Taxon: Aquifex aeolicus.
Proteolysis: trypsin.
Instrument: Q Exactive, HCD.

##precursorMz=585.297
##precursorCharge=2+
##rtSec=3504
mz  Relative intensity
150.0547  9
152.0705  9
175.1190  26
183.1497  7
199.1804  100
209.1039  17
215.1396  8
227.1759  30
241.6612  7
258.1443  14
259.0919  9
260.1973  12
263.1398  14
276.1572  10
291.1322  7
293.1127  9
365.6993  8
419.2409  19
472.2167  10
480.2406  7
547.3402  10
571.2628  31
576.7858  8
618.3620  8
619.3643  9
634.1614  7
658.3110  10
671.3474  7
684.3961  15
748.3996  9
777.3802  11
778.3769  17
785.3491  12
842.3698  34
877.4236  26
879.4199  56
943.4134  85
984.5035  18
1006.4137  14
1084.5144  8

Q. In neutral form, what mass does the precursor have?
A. It is 1168.579 Da, since (m/z − 1.00728) × 2 gives that value.

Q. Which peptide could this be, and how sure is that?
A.
* LITGGTM[Oxidation]GFEK	confident

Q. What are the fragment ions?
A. a_2+ at 199.1804, int IT at 215.1396, b_2+ at 227.1759, y_2-H2O+ at 258.1443, y_2+ at 276.1572, y_9++ at 472.2167, y_4+ at 480.2406, precursor-NH3++ at 576.7858, y_8-CH4SO+ at 778.3769, y_7+ at 785.3491, y_8+ at 842.3698, y_9-CH4SO+ at 879.4199, y_9+ at 943.4134

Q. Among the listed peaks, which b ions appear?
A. b2.

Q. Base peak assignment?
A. The m/z 199.1804 peak is a_2+, meaning the first 2 residues (LI), charge 1+, minus CO.